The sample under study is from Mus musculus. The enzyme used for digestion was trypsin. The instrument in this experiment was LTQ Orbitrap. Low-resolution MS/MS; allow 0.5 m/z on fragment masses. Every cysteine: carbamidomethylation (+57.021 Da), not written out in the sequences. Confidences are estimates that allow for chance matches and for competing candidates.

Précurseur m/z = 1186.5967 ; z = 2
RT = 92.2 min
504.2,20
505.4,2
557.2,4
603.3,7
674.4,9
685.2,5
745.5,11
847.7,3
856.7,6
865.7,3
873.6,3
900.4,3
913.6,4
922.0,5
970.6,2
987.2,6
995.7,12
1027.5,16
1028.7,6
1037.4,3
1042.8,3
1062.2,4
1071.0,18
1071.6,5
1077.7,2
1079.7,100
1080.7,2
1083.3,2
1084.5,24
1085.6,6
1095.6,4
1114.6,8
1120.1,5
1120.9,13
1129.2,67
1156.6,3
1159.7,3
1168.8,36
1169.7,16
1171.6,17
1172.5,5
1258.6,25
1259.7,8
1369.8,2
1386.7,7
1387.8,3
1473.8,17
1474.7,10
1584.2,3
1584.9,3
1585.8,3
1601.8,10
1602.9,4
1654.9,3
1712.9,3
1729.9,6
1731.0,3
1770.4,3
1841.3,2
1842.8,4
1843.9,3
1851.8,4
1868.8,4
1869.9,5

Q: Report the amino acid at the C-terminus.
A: Arginine (R).

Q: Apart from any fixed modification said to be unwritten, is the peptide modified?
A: Yes, it bears a heavy SILAC label on R22.

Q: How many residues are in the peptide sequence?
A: Residues: 22.

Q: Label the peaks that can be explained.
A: y3 at 504.2 | y4 at 603.3 | y5 at 674.4 | y6 at 745.5 | y7 at 873.6 | y9 at 1027.5 | y10 at 1084.5 | y11 at 1171.6 | y12 at 1258.6 | y13 at 1386.7 | y14 at 1473.8 | y15 at 1601.8 | y16 at 1729.9 | y17^2 at 922.0 | y18^2 at 995.7 | y20^2 at 1079.7 | y21^2 at 1129.2 | b10 at 1114.6 | b19 at 1868.8 | y16-NH3 at 1712.9 | y20-H2O^2 or y20-NH3^2 at 1071.0 | y3+i at 505.4 | y9+i at 1028.7 | y10+i at 1085.6 | y11+i at 1172.5 | y12+i at 1259.7 | y13+i at 1387.8 | y14+i at 1474.7 | y15+i at 1602.9 | y16+i at 1731.0 | b19+i at 1869.9

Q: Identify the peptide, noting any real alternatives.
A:
- DVPAFLQQSQSSGPGQAAVWHR[Label:13C(6)] - firm

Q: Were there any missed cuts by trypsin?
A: Missed sites: 0.